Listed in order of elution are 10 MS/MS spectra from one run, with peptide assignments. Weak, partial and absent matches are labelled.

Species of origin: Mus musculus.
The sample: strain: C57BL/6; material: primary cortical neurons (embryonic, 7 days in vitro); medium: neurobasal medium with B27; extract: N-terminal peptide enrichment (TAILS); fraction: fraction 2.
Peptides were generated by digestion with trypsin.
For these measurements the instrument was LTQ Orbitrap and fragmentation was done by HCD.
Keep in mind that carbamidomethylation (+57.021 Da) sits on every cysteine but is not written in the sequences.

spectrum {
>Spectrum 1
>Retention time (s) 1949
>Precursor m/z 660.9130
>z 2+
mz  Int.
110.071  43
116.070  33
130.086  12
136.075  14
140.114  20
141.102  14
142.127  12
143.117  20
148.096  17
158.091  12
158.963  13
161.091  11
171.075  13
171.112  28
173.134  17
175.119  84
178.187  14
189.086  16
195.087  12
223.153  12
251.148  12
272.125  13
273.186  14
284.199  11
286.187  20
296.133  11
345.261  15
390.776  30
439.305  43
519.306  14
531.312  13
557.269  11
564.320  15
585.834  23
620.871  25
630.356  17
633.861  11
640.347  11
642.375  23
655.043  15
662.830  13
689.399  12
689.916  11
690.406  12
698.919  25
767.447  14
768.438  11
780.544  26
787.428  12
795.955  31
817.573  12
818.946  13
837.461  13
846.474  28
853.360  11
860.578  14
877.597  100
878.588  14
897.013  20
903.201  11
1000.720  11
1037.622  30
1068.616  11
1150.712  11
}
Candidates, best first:
1) AVLCPPPVK(+28.03)K(+28.03)R (confidence 85%)
2) other (confidence 15%)
Fragment matches: 143.117 [a2], 158.091 [y1-17], 171.112 [b2], 175.119 [y1], 284.199 [b3], 390.776 [y6^2], 439.305 [y7^2], 780.544 [y6], 860.578 [y7-17], 877.597 [y7], 1037.622 [y8], 1150.712 [y9]

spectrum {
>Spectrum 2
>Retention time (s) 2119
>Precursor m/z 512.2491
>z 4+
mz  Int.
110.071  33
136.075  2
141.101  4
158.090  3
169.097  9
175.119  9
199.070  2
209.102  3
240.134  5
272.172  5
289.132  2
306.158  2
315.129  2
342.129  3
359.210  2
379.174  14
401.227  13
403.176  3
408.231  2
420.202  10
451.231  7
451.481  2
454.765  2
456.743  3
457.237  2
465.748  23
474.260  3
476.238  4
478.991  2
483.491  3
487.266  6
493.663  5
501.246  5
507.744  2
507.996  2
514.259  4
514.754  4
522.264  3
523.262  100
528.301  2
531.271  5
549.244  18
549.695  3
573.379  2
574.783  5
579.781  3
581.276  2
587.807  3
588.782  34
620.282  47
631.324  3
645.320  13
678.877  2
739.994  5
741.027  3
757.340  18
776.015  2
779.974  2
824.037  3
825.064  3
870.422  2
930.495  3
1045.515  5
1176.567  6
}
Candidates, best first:
1) DESK(+28.03)K(+28.03)TANDMIHAENMR (confidence 60%)
2) other (confidence 40%)
Fragment matches: 110.071 [imm H], 158.090 [y1-17], 175.119 [y1], 209.102 [HA internal], 289.132 [y2-17], 306.158 [y2], 315.129 [AEN internal], 379.174 [y6^2], 403.176 [y3-17], 420.202 [y3], 451.231 [y15^4], 451.481 [y15^4 iso1], 456.743 [b8-18^2], 457.237 [b8-17^2], 465.748 [b8^2], 476.238 [b12^3], 483.491 [y16^4], 507.744 [precursor-18^4], 507.996 [precursor-17^4], 514.259 [b9-18^2], 514.754 [b9-17^2], 523.262 [b9^2], 549.244 [y4], 579.781 [b10-18^2], 588.782 [b10^2], 620.282 [y5], 645.320 [b11^2], 757.340 [y6], 870.422 [y7], 930.495 [b8], 1045.515 [b9], 1176.567 [b10]

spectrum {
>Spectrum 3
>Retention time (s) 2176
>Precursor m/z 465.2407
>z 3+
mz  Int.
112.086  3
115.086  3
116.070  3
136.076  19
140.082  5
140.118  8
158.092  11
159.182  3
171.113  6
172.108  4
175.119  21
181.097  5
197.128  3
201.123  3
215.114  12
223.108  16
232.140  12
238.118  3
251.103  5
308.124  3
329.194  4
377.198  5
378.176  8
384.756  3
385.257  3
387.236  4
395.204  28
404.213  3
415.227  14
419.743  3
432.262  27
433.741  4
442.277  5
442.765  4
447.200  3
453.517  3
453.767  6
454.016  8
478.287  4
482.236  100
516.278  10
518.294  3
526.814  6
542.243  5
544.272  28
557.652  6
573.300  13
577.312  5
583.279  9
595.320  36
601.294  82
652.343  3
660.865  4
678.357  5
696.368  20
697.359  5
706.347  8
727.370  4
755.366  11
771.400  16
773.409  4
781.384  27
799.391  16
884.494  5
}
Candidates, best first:
1) R(+28.03)TEEGPTLSYGR (confidence 85%)
2) other (confidence 15%)
Fragment matches: 112.086 [imm R-17], 136.076 [imm Y], 158.092 [y1-17], 175.119 [y1], 201.123 [LS internal], 215.114 [y2-17], 223.108 [SY-28 internal], 232.140 [y2], 251.103 [SY internal], 308.124 [SYG internal], 378.176 [y3-17], 387.236 [a3], 395.204 [y3], 415.227 [b3], 482.236 [y4], 516.278 [a4], 544.272 [b4], 573.300 [a5], 577.312 [y5-18], 583.279 [b5-18], 595.320 [y5], 601.294 [b5], 678.357 [y6-18], 696.368 [y6], 697.359 [precursor^2], 771.400 [a7], 781.384 [b7-18], 799.391 [b7]

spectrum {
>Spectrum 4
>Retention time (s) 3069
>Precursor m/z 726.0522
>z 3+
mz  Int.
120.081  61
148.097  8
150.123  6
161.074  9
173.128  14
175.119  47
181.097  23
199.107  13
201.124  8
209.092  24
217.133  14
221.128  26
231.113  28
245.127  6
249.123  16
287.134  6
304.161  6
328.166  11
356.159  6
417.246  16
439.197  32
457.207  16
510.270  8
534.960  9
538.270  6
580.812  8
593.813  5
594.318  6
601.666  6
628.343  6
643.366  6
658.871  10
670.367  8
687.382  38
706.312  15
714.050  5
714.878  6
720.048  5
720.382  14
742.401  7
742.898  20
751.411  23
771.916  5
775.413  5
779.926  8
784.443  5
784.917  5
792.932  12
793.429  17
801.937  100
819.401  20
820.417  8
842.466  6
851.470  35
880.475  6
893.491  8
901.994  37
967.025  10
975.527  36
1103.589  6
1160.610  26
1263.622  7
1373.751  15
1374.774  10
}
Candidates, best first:
1) EPFTVTQGK(+28.03)GQK(+28.03)LCEIER (confidence 90%)
Fragment matches: 120.081 [imm F], 173.128 [TV-28 internal], 175.119 [y1], 199.107 [a2], 201.124 [TV internal], 209.092 [b2-18], 217.133 [PF-28 internal], 221.128 [FT-28 internal], 231.113 [FT-18 internal], 245.127 [PF internal], 249.123 [FT internal], 287.134 [y2-17], 304.161 [y2], 356.159 [b3-18], 417.246 [y3], 457.207 [b4-18], 580.812 [y9^2], 601.666 [y15^3], 658.871 [y10^2], 670.367 [b12-18^2], 687.382 [y11^2], 706.312 [y5], 720.048 [precursor-18^3], 720.382 [precursor-17^3], 742.401 [y12-18^2], 742.898 [y12-17^2], 751.411 [y12^2], 792.932 [y13-18^2], 793.429 [y13-17^2], 801.937 [y13^2], 819.401 [y6], 842.466 [y14-18^2], 851.470 [y14^2], 901.994 [y15^2], 975.527 [y7], 1103.589 [y8], 1160.610 [y9], 1373.751 [y11]

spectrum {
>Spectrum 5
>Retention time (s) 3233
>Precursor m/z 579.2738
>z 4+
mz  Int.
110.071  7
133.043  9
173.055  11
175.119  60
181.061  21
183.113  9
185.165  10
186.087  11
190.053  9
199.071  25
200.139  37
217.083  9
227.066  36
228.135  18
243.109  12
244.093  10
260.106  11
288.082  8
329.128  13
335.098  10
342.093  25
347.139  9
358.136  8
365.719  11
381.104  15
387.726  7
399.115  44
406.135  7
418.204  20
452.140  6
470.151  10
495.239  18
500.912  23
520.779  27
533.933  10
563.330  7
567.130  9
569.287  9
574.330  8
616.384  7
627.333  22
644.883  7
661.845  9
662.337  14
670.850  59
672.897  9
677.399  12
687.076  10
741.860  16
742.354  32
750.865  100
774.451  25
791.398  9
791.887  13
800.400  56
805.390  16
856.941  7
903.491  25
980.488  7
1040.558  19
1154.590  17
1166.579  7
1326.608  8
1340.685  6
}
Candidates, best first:
1) EDDGANIVCSVNHESLK(+28.03)GADR (confidence 90%)
Fragment matches: 110.071 [imm H], 133.043 [imm C(cam)], 173.055 [DG internal], 175.119 [y1], 186.087 [AN internal], 200.139 [NI-28 internal], 217.083 [a2], 227.066 [b2-18], 228.135 [NI internal], 243.109 [GAN internal], 244.093 [DGA internal], 260.106 [VC internal], 288.082 [DDG internal], 329.128 [VCS-18 internal], 342.093 [b3-18], 347.139 [VCS internal], 358.136 [DGAN internal], 387.726 [y7^2], 399.115 [b4-18], 418.204 [y4], 470.151 [b5-18], 500.912 [y13^3], 520.779 [y9^2], 533.933 [y14^3], 569.287 [y10-17^2], 574.330 [y5], 627.333 [y11^2], 661.845 [y12-18^2], 662.337 [y12-17^2], 670.850 [y12^2], 741.860 [y13-18^2], 742.354 [y13-17^2], 750.865 [y13^2], 774.451 [y7], 791.398 [y14-18^2], 791.887 [y14-17^2], 800.400 [y14^2], 856.941 [y15^2], 903.491 [y8], 1040.558 [y9], 1154.590 [y10], 1340.685 [y12]

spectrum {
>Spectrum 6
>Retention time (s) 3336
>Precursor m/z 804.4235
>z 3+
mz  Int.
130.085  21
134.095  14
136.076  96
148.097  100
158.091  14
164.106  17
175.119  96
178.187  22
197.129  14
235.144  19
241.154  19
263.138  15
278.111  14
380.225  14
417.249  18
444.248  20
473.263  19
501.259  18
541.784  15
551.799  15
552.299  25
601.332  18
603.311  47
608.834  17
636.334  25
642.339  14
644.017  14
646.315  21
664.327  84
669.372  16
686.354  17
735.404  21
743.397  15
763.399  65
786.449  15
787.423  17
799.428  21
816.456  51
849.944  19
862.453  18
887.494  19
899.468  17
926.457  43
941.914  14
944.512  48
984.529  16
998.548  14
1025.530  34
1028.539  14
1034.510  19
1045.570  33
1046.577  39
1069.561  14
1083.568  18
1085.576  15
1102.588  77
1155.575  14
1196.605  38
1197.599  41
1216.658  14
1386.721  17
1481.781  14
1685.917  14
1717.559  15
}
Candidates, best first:
1) YGGETK(+28.03)VYVGNLGTGAGK(+28.03)GELER (confidence 85%)
2) other (confidence 15%)
Fragment matches: 136.076 [imm Y], 158.091 [y1-17], 175.119 [y1], 235.144 [VY-28 internal], 263.138 [VY internal], 278.111 [b3], 380.225 [y6^2], 417.249 [y3], 444.248 [y8^2], 541.784 [b10^2], 551.799 [y11^2], 603.311 [y5], 636.334 [a6], 646.315 [b6-18], 664.327 [b6], 735.404 [a7], 743.397 [y15^2], 763.399 [b7], 799.428 [y7-17], 816.456 [y7], 887.494 [y8], 926.457 [b8], 944.512 [y9], 1025.530 [b9], 1028.539 [y10-17], 1045.570 [y10], 1046.577 [y10 iso1], 1085.576 [y11-17], 1102.588 [y11], 1196.605 [b11], 1197.599 [b11 iso1], 1386.721 [y14]

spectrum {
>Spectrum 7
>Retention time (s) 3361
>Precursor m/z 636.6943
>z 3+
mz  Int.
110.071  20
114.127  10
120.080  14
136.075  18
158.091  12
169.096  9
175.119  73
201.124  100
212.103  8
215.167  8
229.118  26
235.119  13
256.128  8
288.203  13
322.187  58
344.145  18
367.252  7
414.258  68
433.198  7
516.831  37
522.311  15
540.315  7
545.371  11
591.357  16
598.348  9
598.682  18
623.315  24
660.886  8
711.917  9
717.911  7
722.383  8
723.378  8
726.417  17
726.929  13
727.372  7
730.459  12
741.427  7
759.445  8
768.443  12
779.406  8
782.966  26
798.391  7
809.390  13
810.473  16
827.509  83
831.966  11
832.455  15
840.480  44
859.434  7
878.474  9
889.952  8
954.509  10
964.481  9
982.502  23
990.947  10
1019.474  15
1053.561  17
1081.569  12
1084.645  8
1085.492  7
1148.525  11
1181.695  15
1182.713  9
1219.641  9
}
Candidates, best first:
1) DLDINRPGTVPNAK(+28.03)TLR (confidence 85%)
2) other (confidence 15%)
Fragment matches: 158.091 [y1-17], 175.119 [y1], 201.124 [a2], 212.103 [PN internal], 229.118 [b2], 256.128 [PGT internal], 288.203 [y2], 344.145 [b3], 414.258 [y7^2], 522.311 [y14^3], 540.315 [PNAK(+28.03)T internal], 545.371 [y4], 591.357 [y11^2], 598.348 [y16^3], 598.682 [y16^3 iso1], 660.886 [y12-17^2], 717.911 [y13-17^2], 727.372 [b6], 730.459 [y6], 782.966 [y14^2], 827.509 [y7], 831.966 [y15-17^2], 840.480 [y15^2], 964.481 [b9-18], 982.502 [b9], 1053.561 [a10], 1081.569 [b10], 1084.645 [y10], 1181.695 [y11]

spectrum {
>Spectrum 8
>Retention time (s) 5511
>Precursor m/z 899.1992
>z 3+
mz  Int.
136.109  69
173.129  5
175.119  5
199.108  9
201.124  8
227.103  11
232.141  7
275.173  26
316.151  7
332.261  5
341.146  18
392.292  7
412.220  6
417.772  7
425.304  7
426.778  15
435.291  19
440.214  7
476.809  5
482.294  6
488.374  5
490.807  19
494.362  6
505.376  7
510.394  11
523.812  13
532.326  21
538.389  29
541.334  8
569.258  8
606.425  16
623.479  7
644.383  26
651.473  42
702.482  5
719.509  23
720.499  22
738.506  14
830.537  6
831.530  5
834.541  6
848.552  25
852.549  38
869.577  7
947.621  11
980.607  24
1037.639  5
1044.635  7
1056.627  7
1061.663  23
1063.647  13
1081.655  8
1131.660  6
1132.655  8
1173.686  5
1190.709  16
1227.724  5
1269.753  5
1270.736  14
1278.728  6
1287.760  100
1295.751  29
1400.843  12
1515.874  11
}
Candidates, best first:
1) (+32.06)-MK(+32.06)TILSNQTVDIPENVEITLK(+32.06)GR (confidence 90%)
Fragment matches: 136.109 [a1], 173.129 [LS-28 internal], 175.119 [y1], 199.108 [PE-28 internal], 201.124 [LS internal], 227.103 [PE internal], 232.141 [y2], 316.151 [TVD internal], 341.146 [PEN internal], 392.292 [y3], 417.772 [b7-18^2], 425.304 [b3], 426.778 [b7^2], 440.214 [PENV internal], 482.294 [b8-17^2], 488.374 [K(+32.06)TIL internal], 490.807 [b8^2], 505.376 [y4], 510.394 [a4], 532.326 [b9-18^2], 538.389 [b4], 541.334 [b9^2], 569.258 [PENVE internal], 606.425 [y5], 623.479 [a5], 644.383 [y11^2], 651.473 [b5], 702.482 [y6-17], 719.509 [y6], 720.499 [b6-18], 738.506 [b6], 830.537 [y7-18], 831.530 [y7-17], 834.541 [b7-18], 848.552 [y7], 852.549 [b7], 947.621 [y8], 980.607 [b8], 1044.635 [y9-17], 1061.663 [y9], 1063.647 [b9-18], 1081.655 [b9], 1173.686 [y10-17], 1190.709 [y10], 1269.753 [y11-18], 1270.736 [y11-17], 1278.728 [b11-17], 1287.760 [y11], 1295.751 [b11], 1400.843 [y12], 1515.874 [y13]

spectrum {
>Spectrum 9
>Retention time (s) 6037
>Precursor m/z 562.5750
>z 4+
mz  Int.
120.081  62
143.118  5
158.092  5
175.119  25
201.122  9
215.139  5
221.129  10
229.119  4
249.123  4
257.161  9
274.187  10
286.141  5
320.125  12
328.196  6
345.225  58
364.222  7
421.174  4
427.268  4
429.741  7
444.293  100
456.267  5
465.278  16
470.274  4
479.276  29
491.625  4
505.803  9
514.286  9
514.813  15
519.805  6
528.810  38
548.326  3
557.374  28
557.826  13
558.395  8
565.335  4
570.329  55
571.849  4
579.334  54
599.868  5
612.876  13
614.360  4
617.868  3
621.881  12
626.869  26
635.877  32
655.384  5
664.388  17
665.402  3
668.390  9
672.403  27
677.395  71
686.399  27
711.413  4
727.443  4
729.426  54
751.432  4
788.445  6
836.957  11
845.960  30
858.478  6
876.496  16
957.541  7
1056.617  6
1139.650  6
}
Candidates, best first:
1) EIK(+28.03)DGK(+28.03)MVVTLTFGDIVAVR (confidence 85%)
2) other (confidence 15%)
Fragment matches: 120.081 [imm F], 158.092 [y1-17], 175.119 [y1], 201.122 [VT internal], 215.139 [a2], 221.129 [TF-28 internal], 229.119 [DI internal], 249.123 [TF internal], 257.161 [y2-17], 274.187 [y2], 286.141 [GDI internal], 320.125 [FGD internal], 328.196 [y3-17], 345.225 [y3], 364.222 [b6^2], 421.174 [TFGD internal], 427.268 [y4-17], 429.741 [b7^2], 444.293 [y4], 470.274 [b8-18^2], 479.276 [b8^2], 514.286 [b4], 519.805 [b9-18^2], 528.810 [b9^2], 557.374 [y5], 570.329 [b10-18^2], 579.334 [b10^2], 626.869 [b11-18^2], 635.877 [b11^2], 655.384 [y6-17], 672.403 [y6], 677.395 [b12-18^2], 686.399 [b12^2], 711.413 [y7-18], 729.426 [y7], 788.445 [b14^2], 836.957 [b15-18^2], 845.960 [b15^2], 858.478 [b7], 876.496 [y8], 957.541 [b8], 1056.617 [b9], 1139.650 [b10-18]

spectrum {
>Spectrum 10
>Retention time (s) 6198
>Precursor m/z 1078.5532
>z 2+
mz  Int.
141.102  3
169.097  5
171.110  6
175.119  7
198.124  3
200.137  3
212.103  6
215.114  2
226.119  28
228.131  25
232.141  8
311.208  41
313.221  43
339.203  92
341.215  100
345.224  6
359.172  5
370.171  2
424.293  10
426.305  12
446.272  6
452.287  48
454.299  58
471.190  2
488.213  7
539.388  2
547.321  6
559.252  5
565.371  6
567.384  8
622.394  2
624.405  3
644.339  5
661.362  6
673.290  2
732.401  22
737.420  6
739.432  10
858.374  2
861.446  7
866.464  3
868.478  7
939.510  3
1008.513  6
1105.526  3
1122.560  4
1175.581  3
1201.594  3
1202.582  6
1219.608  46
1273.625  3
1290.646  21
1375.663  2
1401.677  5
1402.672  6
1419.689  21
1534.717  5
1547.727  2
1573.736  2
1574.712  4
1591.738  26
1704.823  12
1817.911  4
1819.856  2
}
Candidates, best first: no confident match